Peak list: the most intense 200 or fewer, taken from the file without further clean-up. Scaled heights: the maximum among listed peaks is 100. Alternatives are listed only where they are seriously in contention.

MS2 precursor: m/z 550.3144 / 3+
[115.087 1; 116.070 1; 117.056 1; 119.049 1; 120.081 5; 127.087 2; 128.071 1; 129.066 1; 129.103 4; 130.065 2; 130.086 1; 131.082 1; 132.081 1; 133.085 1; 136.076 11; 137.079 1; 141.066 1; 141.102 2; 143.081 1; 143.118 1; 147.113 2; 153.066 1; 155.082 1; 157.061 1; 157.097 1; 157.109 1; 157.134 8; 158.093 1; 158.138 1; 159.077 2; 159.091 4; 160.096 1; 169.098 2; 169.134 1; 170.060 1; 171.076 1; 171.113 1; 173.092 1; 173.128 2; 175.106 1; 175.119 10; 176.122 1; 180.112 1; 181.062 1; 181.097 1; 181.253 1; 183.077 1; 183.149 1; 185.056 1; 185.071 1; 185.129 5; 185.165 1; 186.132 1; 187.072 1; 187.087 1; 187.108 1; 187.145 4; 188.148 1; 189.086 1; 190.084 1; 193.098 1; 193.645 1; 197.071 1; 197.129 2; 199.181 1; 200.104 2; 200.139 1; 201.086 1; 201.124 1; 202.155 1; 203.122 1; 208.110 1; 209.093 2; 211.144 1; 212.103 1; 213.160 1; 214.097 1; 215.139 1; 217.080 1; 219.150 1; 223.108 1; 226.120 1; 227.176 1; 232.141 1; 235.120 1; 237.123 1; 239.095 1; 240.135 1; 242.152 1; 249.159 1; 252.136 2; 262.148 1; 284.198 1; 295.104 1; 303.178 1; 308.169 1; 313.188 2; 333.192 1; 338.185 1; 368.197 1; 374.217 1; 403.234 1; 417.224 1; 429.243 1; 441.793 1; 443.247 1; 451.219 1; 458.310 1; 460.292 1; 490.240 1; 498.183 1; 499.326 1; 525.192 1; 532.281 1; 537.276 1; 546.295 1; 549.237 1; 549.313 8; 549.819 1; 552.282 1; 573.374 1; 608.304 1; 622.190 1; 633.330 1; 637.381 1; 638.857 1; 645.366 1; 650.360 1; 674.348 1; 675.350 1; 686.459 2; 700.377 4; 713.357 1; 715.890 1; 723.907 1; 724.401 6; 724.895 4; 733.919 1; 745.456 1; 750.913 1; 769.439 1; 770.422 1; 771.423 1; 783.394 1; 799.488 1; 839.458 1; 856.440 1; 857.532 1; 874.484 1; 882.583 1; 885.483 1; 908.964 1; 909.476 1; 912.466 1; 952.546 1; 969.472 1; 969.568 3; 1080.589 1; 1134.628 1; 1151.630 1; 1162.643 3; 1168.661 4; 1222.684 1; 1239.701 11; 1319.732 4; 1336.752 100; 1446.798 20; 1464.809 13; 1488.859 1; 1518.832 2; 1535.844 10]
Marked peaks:
mz,ion
175.12,y1 +R
490.24,y3 +WE
700.38,y5 +PL
969.57,y7 +LR
1168.66,y9 +AQ
1239.70,y10 +A
1336.75,y11 +P
1464.81,y12 +Q
1535.84,y13 +A
185.13,b2 +LA
313.19,b3 +Q
157.11,y1-H2O
158.09,y1-NH3
839.46,y6-NH3
952.55,y7-NH3
1080.59,y8-NH3
1151.63,y9-NH3
1319.73,y11-NH3
1446.80,y12-H2O
723.91,y12-H2O^2
724.40,y12-NH3^2
1518.83,y13-NH3
157.13,a2
115.09,int AA-CO
141.10,int PA-CO
143.08,int AA
169.10,int PA
183.15,int PL-CO
200.10,int AQ
211.14,int PL
226.12,int QP
240.14,int PAA
242.15,int QL
368.20,int AQPA
637.38,int PAAQLR
159.09,imm. W
158.14,a2 13C
160.10,imm. W 13C
176.12,y1 13C
186.13,b2 13C
Peptide call: LAQPAAQLRPLWER 99%
Molecular formula: C75H121N23O19
Precursor error: +0.3 ppm
Matched intensity: 65%
Source protein: Nuclease SbcCD subunit C (sbcC, A0A7H8UK62)
Position in protein: 285-298
Precursor neutral mass: 1647.921 Da
Residues whose order the peaks leave open: A6-Q7, L8-R9, P10-L11, W12-E13

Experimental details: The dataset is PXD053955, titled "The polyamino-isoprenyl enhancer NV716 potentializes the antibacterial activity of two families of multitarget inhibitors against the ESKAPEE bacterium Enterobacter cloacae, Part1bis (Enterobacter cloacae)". The analysed material came from Enterobacter cloacae. Sample details: strain: ATCC 23355; material: cell lysate; extract: streptavidin enrichment of click-labelled proteins. The proteins underwent trypsin digestion. Which instrument? Q Exactive Plus. The software merged each recognised isotope cluster into one peak at charge 1.